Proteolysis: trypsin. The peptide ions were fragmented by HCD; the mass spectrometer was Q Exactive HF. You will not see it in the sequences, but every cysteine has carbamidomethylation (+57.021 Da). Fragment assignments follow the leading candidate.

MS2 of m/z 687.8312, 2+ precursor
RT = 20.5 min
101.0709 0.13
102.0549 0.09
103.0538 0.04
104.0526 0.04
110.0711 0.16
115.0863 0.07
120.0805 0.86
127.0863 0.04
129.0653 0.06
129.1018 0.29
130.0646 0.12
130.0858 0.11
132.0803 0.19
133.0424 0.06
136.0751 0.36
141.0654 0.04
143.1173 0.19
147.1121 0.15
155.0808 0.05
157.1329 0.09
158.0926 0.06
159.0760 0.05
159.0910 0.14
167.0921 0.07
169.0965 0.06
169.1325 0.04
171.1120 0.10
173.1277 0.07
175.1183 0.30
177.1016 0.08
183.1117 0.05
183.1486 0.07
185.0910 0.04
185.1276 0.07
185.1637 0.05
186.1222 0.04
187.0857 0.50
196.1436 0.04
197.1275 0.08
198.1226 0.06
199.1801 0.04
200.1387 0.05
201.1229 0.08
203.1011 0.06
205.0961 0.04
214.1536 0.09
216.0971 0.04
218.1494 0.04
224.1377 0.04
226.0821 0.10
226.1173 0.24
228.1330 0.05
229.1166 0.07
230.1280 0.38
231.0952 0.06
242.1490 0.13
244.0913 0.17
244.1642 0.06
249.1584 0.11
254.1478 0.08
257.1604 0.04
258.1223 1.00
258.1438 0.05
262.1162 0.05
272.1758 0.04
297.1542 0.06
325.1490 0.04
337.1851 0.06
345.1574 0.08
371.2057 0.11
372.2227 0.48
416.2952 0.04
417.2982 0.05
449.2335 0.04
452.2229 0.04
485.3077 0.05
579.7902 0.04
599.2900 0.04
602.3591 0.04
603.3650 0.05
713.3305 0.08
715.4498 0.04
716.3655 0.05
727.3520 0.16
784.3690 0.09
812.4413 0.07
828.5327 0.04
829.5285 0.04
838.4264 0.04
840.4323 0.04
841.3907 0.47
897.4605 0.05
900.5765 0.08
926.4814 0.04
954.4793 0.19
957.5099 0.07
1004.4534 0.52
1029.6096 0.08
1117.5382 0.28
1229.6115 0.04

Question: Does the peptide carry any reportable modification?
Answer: Nope.

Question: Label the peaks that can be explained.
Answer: 258.1223 is b2 | 120.0805 is imm F | 1004.4534 is y8 | 841.3907 is y7 | 230.1280 is a2 | 136.0751 is imm Y | 175.1183 is y1 | 1117.5382 is y9 | 159.0910 is imm W | 371.2057 is b3 | 784.3690 is y6 | 713.3305 is y5 | 158.0926 is y1-NH3 | 599.2900 is y4 | 452.2229 is y3

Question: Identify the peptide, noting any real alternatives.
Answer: AWLYGANFNYR
Conf.: 99%
Competing matches: none in contention

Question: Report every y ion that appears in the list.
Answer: y1, y3, y4, y5, y6, y7, y8 and y9.

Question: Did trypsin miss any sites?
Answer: Zero.